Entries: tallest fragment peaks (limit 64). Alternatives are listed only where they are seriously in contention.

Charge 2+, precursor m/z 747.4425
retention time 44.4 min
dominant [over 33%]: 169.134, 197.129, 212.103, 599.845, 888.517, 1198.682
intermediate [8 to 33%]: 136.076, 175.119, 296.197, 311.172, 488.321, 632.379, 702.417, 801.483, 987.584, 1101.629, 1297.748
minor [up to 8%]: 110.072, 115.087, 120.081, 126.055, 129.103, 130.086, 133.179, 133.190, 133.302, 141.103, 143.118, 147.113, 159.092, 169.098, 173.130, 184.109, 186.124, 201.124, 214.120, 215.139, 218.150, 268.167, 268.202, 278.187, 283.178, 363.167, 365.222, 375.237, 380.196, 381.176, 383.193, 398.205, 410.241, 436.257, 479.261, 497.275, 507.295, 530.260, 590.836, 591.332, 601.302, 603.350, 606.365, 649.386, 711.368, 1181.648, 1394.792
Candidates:
1. VPVPNVSVVDLTVR (very high)
Theoretical neutral mass: 1492.8613 Da
Explained intensity: 83%
Bonds covered: 12 of 13
Measured neutral mass: 1492.870 Da
Order taken from the database: T12-V13
Fragment annotation:
  169.134 a2
  173.130 int(TV-CO)
  175.119 y1
  184.109 int(PN-CO)
  186.124 int(NV-CO)
  197.129 b2
  201.124 int(TV)
  212.103 int(PN)
  214.120 int(NV)
  215.139 int(LT)
  268.202 a3
  278.187 b3-H2O
  296.197 b3
  311.172 int(VPN)
  375.237 y3
  398.205 int(PNVS)
  410.241 int(VPNV)
  488.321 y4
  497.275 int(PNVSV)
  507.295 b5
  590.836 y11-H2O++
  591.332 y11-NH3++
  599.845 y11++
  603.350 y5
  606.365 b6
  702.417 y6
  801.483 y7
  888.517 y8
  987.584 y9
  1101.629 y10
  1181.648 y11-NH3
  1198.682 y11
  1297.748 y12
  1394.792 y13

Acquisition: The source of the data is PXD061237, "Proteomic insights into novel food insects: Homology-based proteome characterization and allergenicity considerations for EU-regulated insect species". Six edible insect species were profiled by nanoflow LC-MS/MS to build homology-based protein databases and detect allergens. The design compares species rather than treatments. Conditions of this sample: material: dried whole insect powder. Peptides were generated by digestion with trypsin. Instrument for these spectra: Q Exactive HF.